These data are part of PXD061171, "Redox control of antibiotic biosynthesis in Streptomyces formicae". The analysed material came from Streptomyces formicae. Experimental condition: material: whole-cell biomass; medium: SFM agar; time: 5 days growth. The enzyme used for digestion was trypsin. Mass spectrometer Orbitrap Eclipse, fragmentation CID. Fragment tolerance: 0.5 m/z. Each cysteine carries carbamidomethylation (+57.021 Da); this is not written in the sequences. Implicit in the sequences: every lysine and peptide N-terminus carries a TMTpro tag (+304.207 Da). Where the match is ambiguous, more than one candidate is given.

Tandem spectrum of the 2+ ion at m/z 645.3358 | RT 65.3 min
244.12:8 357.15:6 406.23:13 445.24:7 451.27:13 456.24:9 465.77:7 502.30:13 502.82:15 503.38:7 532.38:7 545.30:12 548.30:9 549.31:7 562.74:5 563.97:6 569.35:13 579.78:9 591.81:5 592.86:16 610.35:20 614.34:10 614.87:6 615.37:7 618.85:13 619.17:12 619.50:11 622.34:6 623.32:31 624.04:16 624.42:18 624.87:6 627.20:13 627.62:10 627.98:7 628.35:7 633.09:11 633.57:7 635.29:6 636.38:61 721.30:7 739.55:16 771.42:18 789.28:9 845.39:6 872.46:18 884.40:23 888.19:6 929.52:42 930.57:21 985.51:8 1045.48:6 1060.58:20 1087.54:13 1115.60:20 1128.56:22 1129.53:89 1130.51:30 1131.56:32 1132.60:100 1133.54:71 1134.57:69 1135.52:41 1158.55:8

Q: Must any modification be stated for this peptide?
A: Modifications to report: none.

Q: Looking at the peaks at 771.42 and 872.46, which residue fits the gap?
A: It works out to 101.04, which fits threonine (T) (residue mass 101.05).

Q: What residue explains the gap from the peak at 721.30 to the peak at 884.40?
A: The interval measures 163.10 and matches tyrosine (Y), residue mass 163.06.

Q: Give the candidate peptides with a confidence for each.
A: TYAMTGWR
Probability: 99%

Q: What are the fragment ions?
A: 406.23 b1, 502.30 y4-NH3, 569.35 b2, 622.34 b3-H2O, 636.38 p-H2O 2+, 721.30 y6, 771.42 b4, 872.46 b5, 884.40 y7, 929.52 b6, 930.57 b6 13C, 1087.54 a7, 1115.60 b7

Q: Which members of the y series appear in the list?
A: y6 and y7.

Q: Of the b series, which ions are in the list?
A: b1, b2, b4, b5, b6 and b7.

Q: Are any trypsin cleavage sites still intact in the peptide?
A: Missed cleavages: none.

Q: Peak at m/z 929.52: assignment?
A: m/z 929.52 corresponds to b6, i.e. the first 6 residues (TYAMTG), charge 1+.